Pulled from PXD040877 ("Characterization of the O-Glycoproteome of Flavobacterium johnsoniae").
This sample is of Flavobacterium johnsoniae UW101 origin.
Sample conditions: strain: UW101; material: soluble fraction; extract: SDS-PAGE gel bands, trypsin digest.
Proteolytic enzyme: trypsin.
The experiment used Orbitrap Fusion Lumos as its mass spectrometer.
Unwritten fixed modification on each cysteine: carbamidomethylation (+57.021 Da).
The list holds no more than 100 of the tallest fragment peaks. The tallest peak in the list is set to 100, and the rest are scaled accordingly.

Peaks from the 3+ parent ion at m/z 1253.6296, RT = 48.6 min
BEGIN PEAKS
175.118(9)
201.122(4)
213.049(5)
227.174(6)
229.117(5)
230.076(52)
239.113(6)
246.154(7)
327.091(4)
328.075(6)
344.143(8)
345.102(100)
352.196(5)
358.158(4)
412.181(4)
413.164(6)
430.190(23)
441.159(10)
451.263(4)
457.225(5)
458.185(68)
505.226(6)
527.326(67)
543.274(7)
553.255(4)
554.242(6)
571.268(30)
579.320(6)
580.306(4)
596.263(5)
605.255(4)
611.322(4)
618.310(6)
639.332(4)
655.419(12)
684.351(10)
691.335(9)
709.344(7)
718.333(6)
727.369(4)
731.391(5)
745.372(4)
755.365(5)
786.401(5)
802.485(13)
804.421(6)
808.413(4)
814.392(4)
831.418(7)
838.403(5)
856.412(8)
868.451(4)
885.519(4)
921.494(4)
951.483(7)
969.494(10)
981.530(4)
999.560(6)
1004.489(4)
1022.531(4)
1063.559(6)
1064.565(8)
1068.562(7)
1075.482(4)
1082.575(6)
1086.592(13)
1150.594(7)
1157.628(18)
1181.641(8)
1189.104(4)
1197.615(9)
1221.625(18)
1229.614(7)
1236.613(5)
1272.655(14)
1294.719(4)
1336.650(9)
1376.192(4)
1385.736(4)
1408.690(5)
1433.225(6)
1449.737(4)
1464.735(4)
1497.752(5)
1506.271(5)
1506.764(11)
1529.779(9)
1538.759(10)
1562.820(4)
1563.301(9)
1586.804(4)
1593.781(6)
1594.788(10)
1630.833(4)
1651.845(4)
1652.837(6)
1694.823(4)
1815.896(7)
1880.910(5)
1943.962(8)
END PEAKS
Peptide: NDDIILFIDEIHTIVGAGGATGSLDASNM(ox)FKPALAR [very high]
Elemental formula: C165H264N44O54S; Error: -8.4 ppm; Explained intensity: 72%; Bonds covered: 21 of 35; Protein's organism: Flavobacterium johnsoniae; Measured neutral mass: 3757.867 Da; Residues whose order the peaks leave open: N1-D2, I8-I11, H12-I14, G16-A20, G22-S23, N28-M29, P32-L34
Peak identities: {"345.102": "b3", "458.185": "b4", "527.326": "y5", "230.076": "b2", "571.268": "b5", "430.190": "a4", "1157.628": "y11-CH4SO", "1221.625": "y11", "1272.655": "y12-CH4SO", "1086.592": "y10-CH4SO", "802.485": "y7", "655.419": "y6", "441.159": "b4-NH3", "684.351": "b6", "1594.788": "y31^2+", "1336.650": "y12", "175.118": "y1", "1197.615": "y25-CH4SO^2+", "344.143": "internal DDI", "1064.565": "y9 M+1", "246.154": "y2", "1150.594": "y10", "1229.614": "y25^2+", "543.274": "a5", "831.418": "b7", "1593.781": "y15", "505.226": "internal FIDE", "1063.559": "y9", "227.174": "internal II", "328.075": "b3-NH3", "554.242": "b5-NH3", "579.320": "y11-CH4SO^2+", "239.113": "internal HT", "999.560": "y9-CH4SO", "1652.837": "b14", "352.196": "internal IHT", "213.049": "b2-NH3", "229.117": "internal DI", "457.225": "internal DDII", "1464.735": "y29^2+", "327.091": "b3-H2O", "1004.489": "y21^2+", "201.122": "internal SL", "611.322": "y11^2+", "1562.820": "y31-CH4SO^2+", "1630.833": "y16-CH4SO", "885.519": "y8-CH4SO", "451.263": "internal HTIV", "814.392": "b7-NH3", "1385.736": "y13-CH4SO", "358.158": "internal IDE", "1694.823": "y16", "1449.737": "y13", "553.255": "b5-H2O"}